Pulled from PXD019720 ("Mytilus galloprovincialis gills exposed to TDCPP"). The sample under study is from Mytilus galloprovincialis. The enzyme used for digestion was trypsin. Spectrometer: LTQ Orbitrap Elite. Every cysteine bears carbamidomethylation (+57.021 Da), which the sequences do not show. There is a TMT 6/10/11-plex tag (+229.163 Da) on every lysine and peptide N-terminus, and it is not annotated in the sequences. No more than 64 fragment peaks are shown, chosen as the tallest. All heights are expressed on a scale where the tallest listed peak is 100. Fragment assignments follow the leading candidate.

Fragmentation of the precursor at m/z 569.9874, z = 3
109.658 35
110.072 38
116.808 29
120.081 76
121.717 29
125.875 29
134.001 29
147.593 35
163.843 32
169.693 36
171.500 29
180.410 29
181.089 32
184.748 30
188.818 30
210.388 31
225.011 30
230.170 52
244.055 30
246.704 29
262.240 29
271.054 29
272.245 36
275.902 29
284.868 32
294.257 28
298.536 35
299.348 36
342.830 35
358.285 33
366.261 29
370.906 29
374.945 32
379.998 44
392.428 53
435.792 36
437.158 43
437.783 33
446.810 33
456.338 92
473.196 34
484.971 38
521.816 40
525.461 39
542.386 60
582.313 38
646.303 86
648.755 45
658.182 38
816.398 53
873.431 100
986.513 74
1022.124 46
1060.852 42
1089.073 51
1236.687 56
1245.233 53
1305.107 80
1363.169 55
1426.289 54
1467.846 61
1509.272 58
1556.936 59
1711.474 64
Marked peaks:
m/z 646.303: b3
m/z 816.398: b5
m/z 873.431: b6
m/z 986.513: b7
m/z 120.081: imm(F)
m/z 230.170: cleaved tag
Best match: WDDVAGLFQAK 0.85
Chemical formula: C74[13C]8H124N16[15N]2O21
Calculated monoisotopic mass: 1706.9398 Da
Explained intensity: 16%
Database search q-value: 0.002
Protein: vesicle-fusing ATPase (MGAL_10B041428, A0A8B6GF72)
Protein's organism: Mytilus galloprovincialis